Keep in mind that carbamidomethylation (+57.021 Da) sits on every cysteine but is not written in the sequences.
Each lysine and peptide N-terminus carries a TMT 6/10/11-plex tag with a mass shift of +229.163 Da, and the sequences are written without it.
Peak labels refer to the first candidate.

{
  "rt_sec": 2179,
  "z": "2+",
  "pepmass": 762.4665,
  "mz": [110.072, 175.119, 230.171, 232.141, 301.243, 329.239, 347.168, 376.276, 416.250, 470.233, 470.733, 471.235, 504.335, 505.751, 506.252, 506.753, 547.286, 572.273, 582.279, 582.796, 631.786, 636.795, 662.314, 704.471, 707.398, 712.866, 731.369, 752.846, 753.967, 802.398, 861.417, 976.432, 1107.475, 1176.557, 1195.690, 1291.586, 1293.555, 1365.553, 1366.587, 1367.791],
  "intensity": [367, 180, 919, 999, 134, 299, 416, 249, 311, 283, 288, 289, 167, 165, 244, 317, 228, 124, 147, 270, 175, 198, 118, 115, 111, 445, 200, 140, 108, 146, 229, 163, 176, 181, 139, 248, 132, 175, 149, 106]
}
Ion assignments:
230.171 → tag ion
301.243 → a1
329.239 → b1
376.276 → y1
504.335 → y2
707.398 → b4
1195.690 → y8
Best hit: VYSQLTVQK
Confidence in the match: 90%
Lower-ranked matches: none found
PTMs: only the fixed ones | Formula: C64[13C]8H120N14[15N]2O19 | Precursor error: +3.9 ppm | Bonds covered: 4 of 8 | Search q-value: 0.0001 | Observed mass: 1522.918 Da | Residues the ladder does not order: Y2-Q4, L5-V7
Probably co-isolated: WMGGAELSDDGR [z=2] - y1 175.119, y2 232.141, y3 347.168, y6 662.314, b6 861.417, y10 976.432, y11 1107.475, b9 1176.557, b10 1291.586

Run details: Sample species: Rattus norvegicus. Sample conditions: material: adenohypophysis; multiplexed conditions: negative control and GnRH (gonadorelin) treated. The protease used was trypsin. The peptide ions were fragmented by HCD; the mass spectrometer was Q Exactive HF.